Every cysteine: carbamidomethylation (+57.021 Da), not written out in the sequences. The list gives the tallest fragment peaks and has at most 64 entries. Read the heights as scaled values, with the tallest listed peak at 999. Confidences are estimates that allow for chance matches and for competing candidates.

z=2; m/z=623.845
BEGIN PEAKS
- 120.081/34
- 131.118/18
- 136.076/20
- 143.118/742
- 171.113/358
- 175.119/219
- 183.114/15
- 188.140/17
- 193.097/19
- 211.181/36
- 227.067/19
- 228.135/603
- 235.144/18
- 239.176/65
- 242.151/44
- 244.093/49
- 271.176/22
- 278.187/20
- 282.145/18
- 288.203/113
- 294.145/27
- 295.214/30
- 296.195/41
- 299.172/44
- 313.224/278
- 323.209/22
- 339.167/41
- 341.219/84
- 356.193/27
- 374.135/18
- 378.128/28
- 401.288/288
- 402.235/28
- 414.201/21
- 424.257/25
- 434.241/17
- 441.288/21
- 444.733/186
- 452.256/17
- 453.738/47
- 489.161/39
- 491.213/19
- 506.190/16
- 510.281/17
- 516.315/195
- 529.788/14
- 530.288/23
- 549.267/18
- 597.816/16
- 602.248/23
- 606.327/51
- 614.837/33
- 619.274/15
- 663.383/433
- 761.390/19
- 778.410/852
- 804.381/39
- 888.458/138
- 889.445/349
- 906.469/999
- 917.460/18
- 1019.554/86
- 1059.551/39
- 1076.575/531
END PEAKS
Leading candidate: GLGLQDFDLIR, 99%
PTMs: none; Share of listed intensity explained: 90%; Cleavages seen: 9 of 10; Protein match: Protein kinase C zeta type (PRKCZ, Q05513); Location: 246-256; Organism: Homo sapiens; Neutral mass: 1245.675 Da; Residues whose order the peaks leave open: G1-L2
Annotation: immonium F 120.08 | a2 143.12 | b2 171.11 | y1 175.12 | b3 228.14 | internal-LQ 242.15 | internal-QD 244.09 | y2-NH3 271.18 | y2 288.20 | internal-GLQ 299.17 | a4 313.22 | b4-H2O 323.21 | b4 341.22 | internal-DFD 378.13 | y3 401.29 | internal-GLQD 414.20 | y7-H2O(2+) 444.73 | b5-NH3 452.26 | y7(2+) 453.74 | internal-DFDL 491.21 | internal-QDFD 506.19 | y8(2+) 510.28 | y4 516.32 | y9-H2O(2+) 529.79 | precursor-H2O(2+) 614.84 | y5 663.38 | y6-NH3 761.39 | y6 778.41 | y7-H2O 888.46 | y7-NH3 889.45 | y7 906.47 | y8 1019.55 | y9-NH3 1059.55 | y9 1076.58

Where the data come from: This one is from Homo sapiens. Fragmentation: HCD.